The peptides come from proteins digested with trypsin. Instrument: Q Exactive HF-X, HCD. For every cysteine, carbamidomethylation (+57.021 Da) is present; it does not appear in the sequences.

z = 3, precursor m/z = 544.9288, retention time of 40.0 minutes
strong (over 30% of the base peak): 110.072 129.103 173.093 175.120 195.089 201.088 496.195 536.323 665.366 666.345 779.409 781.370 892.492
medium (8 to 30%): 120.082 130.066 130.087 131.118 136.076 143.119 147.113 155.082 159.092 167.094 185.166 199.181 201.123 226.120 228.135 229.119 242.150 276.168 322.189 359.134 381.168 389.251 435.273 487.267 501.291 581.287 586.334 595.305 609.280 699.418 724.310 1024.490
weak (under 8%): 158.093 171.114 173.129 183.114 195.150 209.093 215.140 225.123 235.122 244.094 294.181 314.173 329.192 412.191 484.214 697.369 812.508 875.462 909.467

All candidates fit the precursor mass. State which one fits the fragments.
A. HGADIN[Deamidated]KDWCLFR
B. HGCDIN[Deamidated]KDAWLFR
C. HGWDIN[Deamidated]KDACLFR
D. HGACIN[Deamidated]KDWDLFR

Choose C, HGWDIN[Deamidated]KDACLFR. Match counts for b and y ions: 7 for A, 4 for B, 14 for C and 4 for D.

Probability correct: 99%
Interpreted peaks: 110.07 is immonium H; 120.08 is immonium F; 158.09 is y1-NH3; 159.09 is immonium W; 167.09 is a2; 175.12 is y1; 195.09 is b2; 322.19 is y2; 359.13 is internal GWD; 381.17 is b3; 435.27 is y3; 484.21 is b8^2; 496.20 is b4; 581.29 is a5; 595.31 is y4; 609.28 is b5; 666.35 is y5; 724.31 is b6; 781.37 is y6; 909.47 is y7; 1024.49 is y8